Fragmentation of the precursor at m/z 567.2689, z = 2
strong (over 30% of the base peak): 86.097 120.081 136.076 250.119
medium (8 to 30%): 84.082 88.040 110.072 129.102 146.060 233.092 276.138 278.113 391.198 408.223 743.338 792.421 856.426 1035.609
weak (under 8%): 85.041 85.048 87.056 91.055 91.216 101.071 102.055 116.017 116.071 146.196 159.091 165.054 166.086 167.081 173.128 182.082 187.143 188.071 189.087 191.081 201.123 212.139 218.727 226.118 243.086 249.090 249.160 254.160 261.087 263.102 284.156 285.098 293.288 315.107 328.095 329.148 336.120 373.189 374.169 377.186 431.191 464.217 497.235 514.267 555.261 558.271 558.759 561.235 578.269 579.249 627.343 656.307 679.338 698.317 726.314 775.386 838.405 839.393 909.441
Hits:
#1 NYLSTM[Oxidation]KNF (confidence 99%)
Chemical formula: C50H76N12O16S; Precursor mass error: +0.8 ppm; Share of listed intensity explained: 71%; Bonds covered: 6 of 8; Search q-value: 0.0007; Protein match: Alpha-1,3-mannosyl-glycoprotein 4-beta-N-acetylglucosaminyltransferase B (MGAT4B, Q9UQ53); Residues: 275-283
What each peak is:
mz,ion
166.09,y1
408.22,y3
555.26,y4
656.31,y5
743.34,y6
856.43,y7
278.11,b2
391.20,b3
726.31,b6
263.10,y2-NH3
679.34,y6-CH4SO
792.42,y7-CH4SO
838.41,y7-H2O
839.39,y7-NH3
261.09,b2-NH3
373.19,b3-H2O
374.17,b3-NH3
87.06,a1
250.12,a2
698.32,a6
558.76,parent-NH3(2+)
173.13,int(LS-CO)
189.09,int(ST)
201.12,int(LS)
249.09,int(TM[Oxidation])
276.14,int(M[Oxidation]K)
336.12,int(STM[Oxidation])
377.19,int(TM[Oxidation]K)
464.22,int(STM[Oxidation]K)
84.08,Imm-K-NH3
86.10,Imm-L/I
120.08,Imm-F
136.08,Imm-Y

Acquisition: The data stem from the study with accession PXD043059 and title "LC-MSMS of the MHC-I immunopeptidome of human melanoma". Sample organism: Homo sapiens. Conditions of this sample: extract: MHC class I immunoprecipitated peptides. No protease was used to prepare these peptides. Tandem mass spectra were obtained on orbitrap.